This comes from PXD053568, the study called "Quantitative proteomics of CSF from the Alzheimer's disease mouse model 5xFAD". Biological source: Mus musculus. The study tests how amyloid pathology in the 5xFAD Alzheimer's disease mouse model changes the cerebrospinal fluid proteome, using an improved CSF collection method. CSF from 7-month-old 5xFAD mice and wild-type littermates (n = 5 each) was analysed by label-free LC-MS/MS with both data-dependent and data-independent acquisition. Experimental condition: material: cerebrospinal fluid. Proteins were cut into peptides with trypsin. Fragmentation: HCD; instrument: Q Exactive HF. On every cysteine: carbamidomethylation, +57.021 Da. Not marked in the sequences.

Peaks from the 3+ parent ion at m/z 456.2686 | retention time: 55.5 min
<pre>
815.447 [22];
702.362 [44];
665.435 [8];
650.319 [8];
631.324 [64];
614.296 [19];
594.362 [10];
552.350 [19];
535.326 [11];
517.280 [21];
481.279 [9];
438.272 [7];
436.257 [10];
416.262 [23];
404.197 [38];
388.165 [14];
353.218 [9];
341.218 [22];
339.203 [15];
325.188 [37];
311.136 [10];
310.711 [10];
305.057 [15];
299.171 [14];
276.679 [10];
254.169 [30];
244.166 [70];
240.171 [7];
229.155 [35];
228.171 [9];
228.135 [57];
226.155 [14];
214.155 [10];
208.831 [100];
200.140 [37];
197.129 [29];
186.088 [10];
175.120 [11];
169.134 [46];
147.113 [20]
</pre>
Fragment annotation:
147.113  y1
244.166  y2
404.197  y3
517.280  y4
631.324  y5
702.362  y6
815.447  y7
228.171  b2
552.350  b5
276.679  b5(2+)
665.435  b6
226.155  y2-18
614.296  y5-17
535.326  b5-17
299.171  int. LAN
325.188  int. PVQ
341.218  int. VQL
388.165  int. NLC
438.272  int. PVQL
Likeliest peptide: VKPVQLANLCPK
Posterior probability: 99%
Modifications: only the fixed ones
Chemical formula: C61H107N17O16S
Precursor error: +2.7 ppm
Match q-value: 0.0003
Taxon: Mus musculus
Precursor neutral mass: 1365.784 Da